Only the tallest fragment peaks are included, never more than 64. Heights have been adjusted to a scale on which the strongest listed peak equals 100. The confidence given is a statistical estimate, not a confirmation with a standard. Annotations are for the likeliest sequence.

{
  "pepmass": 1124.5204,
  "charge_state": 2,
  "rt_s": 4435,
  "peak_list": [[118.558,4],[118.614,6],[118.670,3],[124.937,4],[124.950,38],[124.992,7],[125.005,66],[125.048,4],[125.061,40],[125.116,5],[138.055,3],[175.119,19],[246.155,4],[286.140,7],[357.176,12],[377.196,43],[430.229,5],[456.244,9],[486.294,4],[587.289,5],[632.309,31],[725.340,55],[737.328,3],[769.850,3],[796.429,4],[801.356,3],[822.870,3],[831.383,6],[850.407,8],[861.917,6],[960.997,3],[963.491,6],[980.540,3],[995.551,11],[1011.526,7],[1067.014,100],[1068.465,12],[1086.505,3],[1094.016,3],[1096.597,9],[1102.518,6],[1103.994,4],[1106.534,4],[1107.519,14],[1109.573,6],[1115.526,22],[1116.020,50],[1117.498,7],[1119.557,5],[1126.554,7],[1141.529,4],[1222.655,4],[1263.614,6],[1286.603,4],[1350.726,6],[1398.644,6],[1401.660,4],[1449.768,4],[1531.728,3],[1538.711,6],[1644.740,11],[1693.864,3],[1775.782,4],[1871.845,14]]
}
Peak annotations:
y1 +R 175.119
y2 +A 246.155
y3 +M 377.196
y7 737.328
y8 +L 850.407
y11 +GAE 1107.519
y12 +R 1263.614
y12(2+) 632.309
y14(2+) +AD 725.340
y16(2+) +PD 831.383
y21(2+) 1067.014
b3 +DGI 286.140
b4 +A 357.176
b5 +V 456.244
b6 +M 587.289
b11 1141.529
b14 +GAE 1398.644
b19 1871.845
y16-17 1644.740
y16-17(2+) 822.870
y17-17 1775.782
parent-18(2+) 1115.526
parent-18(2+)+i 1116.020
Leading candidate: DGIAVMPDADRGAELTGSDMAR
Certainty: 0.99
Modifications: none
Theoretical neutral mass: 2247.0260 Da
Matched intensity: 57%
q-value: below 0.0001
Measured neutral mass: 2247.026 Da
Residues whose order the peaks leave open: G2-I3, P7-D8, A9-D10, G12-E14, T16-D19

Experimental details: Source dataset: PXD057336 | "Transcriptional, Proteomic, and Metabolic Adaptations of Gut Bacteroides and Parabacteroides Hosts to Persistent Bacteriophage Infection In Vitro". Proteolysis was carried out with trypsin. MS instrument: Orbitrap Exploris 480 | fragmentation: HCD.